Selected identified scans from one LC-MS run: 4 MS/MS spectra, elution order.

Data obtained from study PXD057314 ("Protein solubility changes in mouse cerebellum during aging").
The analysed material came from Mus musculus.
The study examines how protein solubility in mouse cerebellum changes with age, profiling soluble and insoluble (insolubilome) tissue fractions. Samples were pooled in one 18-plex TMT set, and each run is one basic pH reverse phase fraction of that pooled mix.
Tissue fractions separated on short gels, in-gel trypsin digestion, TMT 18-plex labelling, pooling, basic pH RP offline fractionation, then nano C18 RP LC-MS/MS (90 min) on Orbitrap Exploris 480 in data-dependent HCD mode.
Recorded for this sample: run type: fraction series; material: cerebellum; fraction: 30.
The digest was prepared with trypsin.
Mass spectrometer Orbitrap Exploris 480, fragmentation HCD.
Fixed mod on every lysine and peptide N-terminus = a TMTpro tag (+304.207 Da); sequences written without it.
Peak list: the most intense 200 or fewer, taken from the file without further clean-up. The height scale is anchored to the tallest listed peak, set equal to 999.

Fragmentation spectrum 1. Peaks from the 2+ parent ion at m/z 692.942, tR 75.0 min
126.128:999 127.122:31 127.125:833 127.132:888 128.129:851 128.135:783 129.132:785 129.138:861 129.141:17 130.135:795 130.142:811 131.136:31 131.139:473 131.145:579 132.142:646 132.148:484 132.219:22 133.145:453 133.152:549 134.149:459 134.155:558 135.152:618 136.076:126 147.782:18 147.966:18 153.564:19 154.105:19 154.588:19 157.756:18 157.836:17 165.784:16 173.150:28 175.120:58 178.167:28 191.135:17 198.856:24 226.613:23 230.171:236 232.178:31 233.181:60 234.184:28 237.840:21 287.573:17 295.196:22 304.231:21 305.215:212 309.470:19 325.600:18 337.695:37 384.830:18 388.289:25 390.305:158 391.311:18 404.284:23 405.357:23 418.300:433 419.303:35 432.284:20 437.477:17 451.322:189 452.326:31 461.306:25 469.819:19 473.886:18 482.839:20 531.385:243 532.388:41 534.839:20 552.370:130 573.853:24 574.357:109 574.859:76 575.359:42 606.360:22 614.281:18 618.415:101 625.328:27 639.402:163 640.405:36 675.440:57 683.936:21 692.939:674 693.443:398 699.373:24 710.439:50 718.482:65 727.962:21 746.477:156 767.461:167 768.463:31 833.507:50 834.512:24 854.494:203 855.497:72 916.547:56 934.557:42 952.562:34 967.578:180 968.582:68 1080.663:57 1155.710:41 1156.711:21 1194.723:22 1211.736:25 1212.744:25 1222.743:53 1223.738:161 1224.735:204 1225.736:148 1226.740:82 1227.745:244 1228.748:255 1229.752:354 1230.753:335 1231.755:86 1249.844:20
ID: LLSGASTK
Assignment confidence: confident, 99%
Close rivals: none found
PTMs: only the fixed ones
Calculated monoisotopic mass: 1383.8583 Da
Measured neutral mass: 1383.869 Da
What each peak is:
- y1 +K, 451.322
- y2 +T, 552.370
- y3 +S, 639.402
- y4 +A, 710.439
- y5 +G, 767.461
- y6 +S, 854.494
- y7 +L, 967.578
- b1 +L, 418.300
- b2 +L, 531.385
- b3 +S, 618.415
- b4 +G, 675.440
- b5 +A, 746.477
- b6 +S, 833.507
- b7 +T, 934.557
- b7-H2O, 916.547
- a1, 390.305
- a5, 718.482
- p-H2O 2+, 683.936
- p 2+, 692.939
- whole tag, 305.215
- reporter ion, 126.128
- reporter ion, 127.122
- reporter ion, 127.125
- reporter ion, 127.132
- reporter ion, 128.129
- reporter ion, 128.135
- reporter ion, 129.132
- reporter ion, 129.138
- reporter ion, 129.141
- reporter ion, 130.135
- reporter ion, 130.142
- reporter ion, 131.136
- reporter ion, 131.139
- reporter ion, 131.145
- reporter ion, 132.142
- reporter ion, 132.148
- reporter ion, 133.145
- reporter ion, 133.152
- reporter ion, 134.149
- reporter ion, 134.155
- reporter ion, 135.152
- a1 iso1, 391.311
- b1 iso1, 419.303
- y1 iso1, 452.326
- b2 iso1, 532.388
- y3 iso1, 640.405
- p 2+ iso1, 693.443
- y5 iso1, 768.463
- b6 iso1, 834.512
- y6 iso1, 855.497
- y7 iso1, 968.582

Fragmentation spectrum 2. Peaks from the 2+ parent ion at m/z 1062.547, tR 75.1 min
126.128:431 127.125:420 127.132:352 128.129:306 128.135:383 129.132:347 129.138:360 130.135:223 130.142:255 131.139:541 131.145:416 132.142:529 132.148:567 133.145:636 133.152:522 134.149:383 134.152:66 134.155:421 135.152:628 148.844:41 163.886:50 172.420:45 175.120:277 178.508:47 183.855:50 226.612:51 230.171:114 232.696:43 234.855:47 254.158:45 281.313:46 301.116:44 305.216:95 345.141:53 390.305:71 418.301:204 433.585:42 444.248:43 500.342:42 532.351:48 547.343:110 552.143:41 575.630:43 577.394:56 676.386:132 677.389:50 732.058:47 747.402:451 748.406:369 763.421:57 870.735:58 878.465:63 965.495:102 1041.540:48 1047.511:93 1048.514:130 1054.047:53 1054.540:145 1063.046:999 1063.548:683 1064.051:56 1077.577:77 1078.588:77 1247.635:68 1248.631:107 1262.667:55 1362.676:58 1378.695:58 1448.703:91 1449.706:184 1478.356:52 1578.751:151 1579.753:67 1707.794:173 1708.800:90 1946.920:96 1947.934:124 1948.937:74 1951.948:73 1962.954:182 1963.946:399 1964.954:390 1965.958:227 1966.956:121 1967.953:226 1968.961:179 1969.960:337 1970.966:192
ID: LEESNSIGQDQTLTER
Assignment confidence: confident, 99%
Close rivals: none found
PTMs: only the fixed ones
Calculated monoisotopic mass: 2123.0667 Da
Measured neutral mass: 2123.079 Da
What each peak is:
- y1 +R, 175.120
- y6, 747.402
- y9 +GQD, 1047.511
- y11 +SI, 1247.635
- y13 +SN, 1448.703
- b1 +L, 418.301
- b2 +E, 547.343
- b3 +E, 676.386
- b4 +S, 763.421
- b7 +NSI, 1077.577
- b9 +GQ, 1262.667
- a1, 390.305
- internal GQD, 301.116
- internal DQT, 345.141
- internal QTLT, 444.248
- whole tag, 305.216
- reporter ion, 126.128
- reporter ion, 127.125
- reporter ion, 127.132
- reporter ion, 128.129
- reporter ion, 128.135
- reporter ion, 129.132
- reporter ion, 129.138
- reporter ion, 130.135
- reporter ion, 130.142
- reporter ion, 131.139
- reporter ion, 131.145
- reporter ion, 132.142
- reporter ion, 132.148
- reporter ion, 133.145
- reporter ion, 133.152
- reporter ion, 134.149
- reporter ion, 134.152
- reporter ion, 134.155
- reporter ion, 135.152
- b3 iso1, 677.389
- y6 iso1, 748.406
- b7 iso1, 1078.588

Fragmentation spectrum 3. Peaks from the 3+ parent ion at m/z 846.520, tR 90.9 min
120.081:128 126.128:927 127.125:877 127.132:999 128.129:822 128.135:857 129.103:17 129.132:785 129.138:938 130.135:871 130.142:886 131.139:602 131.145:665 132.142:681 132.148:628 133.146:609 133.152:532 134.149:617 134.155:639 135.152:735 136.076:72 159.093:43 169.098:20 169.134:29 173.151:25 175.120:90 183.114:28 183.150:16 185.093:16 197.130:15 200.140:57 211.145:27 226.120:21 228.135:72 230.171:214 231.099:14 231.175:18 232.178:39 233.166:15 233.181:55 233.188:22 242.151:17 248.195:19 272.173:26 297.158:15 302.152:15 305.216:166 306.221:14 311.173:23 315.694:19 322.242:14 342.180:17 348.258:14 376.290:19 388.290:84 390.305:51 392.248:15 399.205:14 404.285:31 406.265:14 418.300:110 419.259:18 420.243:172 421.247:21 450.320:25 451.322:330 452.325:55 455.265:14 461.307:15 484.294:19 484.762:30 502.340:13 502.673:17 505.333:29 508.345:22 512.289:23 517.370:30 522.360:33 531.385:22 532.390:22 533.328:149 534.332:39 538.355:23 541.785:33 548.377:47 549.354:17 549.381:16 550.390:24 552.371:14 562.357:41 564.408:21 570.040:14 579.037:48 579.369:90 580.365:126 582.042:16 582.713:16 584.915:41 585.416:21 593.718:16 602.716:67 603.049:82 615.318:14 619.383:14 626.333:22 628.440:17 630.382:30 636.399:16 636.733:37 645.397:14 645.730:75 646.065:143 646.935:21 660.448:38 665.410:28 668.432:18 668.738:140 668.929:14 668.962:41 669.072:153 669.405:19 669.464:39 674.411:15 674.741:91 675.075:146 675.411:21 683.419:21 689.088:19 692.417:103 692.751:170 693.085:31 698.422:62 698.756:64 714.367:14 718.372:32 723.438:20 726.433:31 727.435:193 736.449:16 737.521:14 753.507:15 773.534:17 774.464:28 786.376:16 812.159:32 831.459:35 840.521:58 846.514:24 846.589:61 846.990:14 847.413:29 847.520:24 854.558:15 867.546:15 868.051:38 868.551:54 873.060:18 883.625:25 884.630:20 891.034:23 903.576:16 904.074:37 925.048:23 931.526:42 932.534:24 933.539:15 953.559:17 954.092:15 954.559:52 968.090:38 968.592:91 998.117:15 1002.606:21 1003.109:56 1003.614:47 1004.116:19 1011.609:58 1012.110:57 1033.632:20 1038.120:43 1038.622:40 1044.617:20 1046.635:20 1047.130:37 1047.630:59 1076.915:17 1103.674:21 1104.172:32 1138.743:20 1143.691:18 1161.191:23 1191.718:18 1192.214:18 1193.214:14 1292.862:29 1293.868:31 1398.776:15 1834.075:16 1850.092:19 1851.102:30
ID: DLPPFGINSPQALKK
Assignment confidence: confident, 99%
Close rivals: none found
PTMs: only the fixed ones
Calculated monoisotopic mass: 2536.5199 Da
Measured neutral mass: 2536.538 Da
What each peak is:
- y1 +K, 451.322
- y2 +K, 883.625
- y6, 1292.862
- y6 2+, 646.935
- y13 2+, 1003.109
- b1 +D, 420.243
- b2 +L, 533.328
- b3 +P, 630.382
- b4 +P, 727.435
- b6 +FG, 931.526
- b7 +I, 1044.617
- a1, 392.248
- a2, 505.333
- p-H2O 3+, 840.521
- p 3+, 846.514
- internal PQA, 297.158
- internal PFG, 302.152
- internal PPFG, 399.205
- internal LPPF, 455.265
- internal PPFGI, 512.289
- internal PPFGIN, 626.333
- F immonium, 120.081
- whole tag, 305.216
- reporter ion, 126.128
- reporter ion, 127.125
- reporter ion, 127.132
- reporter ion, 128.129
- reporter ion, 128.135
- reporter ion, 129.132
- reporter ion, 129.138
- reporter ion, 130.135
- reporter ion, 130.142
- reporter ion, 131.139
- reporter ion, 131.145
- reporter ion, 132.142
- reporter ion, 132.148
- reporter ion, 133.146
- reporter ion, 133.152
- reporter ion, 134.149
- reporter ion, 134.155
- reporter ion, 135.152
- whole tag iso1, 306.221
- b1 iso1, 421.247
- y1 iso1, 452.325
- b2 iso1, 534.332
- y2 iso1, 884.630
- b6 iso1, 932.534
- b6 iso2, 933.539
- y13 2+ iso1, 1003.614
- y13 2+ iso2, 1004.116
- y6 iso1, 1293.868

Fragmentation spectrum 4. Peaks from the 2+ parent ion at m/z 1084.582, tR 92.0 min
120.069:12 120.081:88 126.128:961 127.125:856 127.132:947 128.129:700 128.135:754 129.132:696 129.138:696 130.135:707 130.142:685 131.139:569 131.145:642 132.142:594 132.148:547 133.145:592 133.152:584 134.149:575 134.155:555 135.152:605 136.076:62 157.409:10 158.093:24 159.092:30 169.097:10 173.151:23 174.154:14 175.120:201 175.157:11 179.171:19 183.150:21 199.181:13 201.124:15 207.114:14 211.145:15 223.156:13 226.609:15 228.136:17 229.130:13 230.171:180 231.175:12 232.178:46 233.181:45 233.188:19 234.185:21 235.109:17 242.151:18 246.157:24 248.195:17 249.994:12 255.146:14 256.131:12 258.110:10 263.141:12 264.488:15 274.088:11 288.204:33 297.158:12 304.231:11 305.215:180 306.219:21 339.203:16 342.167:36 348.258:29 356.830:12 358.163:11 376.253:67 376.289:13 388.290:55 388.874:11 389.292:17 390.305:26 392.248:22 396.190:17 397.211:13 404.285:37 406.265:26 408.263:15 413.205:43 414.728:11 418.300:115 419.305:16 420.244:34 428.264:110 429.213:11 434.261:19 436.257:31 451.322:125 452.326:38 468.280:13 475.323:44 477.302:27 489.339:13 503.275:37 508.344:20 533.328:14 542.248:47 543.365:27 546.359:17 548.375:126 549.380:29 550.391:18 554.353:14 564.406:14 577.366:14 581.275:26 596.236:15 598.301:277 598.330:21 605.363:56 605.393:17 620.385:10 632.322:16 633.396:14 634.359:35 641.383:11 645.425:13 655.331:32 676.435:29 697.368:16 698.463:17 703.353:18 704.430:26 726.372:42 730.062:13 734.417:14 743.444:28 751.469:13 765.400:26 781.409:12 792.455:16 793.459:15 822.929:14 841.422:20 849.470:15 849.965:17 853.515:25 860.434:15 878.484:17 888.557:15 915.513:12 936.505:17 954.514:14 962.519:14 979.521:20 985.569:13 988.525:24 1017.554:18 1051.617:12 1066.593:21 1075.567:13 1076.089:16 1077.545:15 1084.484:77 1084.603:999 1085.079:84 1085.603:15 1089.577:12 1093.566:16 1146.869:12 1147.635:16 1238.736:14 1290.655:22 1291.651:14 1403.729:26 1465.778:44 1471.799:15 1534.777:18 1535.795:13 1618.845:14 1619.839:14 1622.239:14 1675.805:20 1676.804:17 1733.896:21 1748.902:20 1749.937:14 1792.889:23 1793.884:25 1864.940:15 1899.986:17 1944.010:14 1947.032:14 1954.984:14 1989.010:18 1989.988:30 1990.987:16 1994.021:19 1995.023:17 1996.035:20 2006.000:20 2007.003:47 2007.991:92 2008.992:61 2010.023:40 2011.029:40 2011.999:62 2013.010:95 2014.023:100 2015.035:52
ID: MGGFGSIIQLYPGDGPVR
Assignment confidence: probable, 90%
Close rivals: none found
PTMs: only the fixed ones
Calculated monoisotopic mass: 2167.1421 Da
Measured neutral mass: 2167.149 Da
What each peak is:
- y1 +R, 175.120
- y4 +GPV, 428.264
- y8, 860.434
- b1 +M, 436.257
- b4 +GGF, 697.368
- b6 +GS, 841.422
- b7 +I, 954.514
- b11, 1471.799
- y1-NH3, 158.093
- b7-H2O, 936.505
- a1, 408.263
- F immonium, 120.081
- Y immonium, 136.076
- whole tag, 305.215
- reporter ion, 126.128
- reporter ion, 127.125
- reporter ion, 127.132
- reporter ion, 128.129
- reporter ion, 128.135
- reporter ion, 129.132
- reporter ion, 129.138
- reporter ion, 130.135
- reporter ion, 130.142
- reporter ion, 131.139
- reporter ion, 131.145
- reporter ion, 132.142
- reporter ion, 132.148
- reporter ion, 133.145
- reporter ion, 133.152
- reporter ion, 134.149
- reporter ion, 134.155
- reporter ion, 135.152
- whole tag iso1, 306.219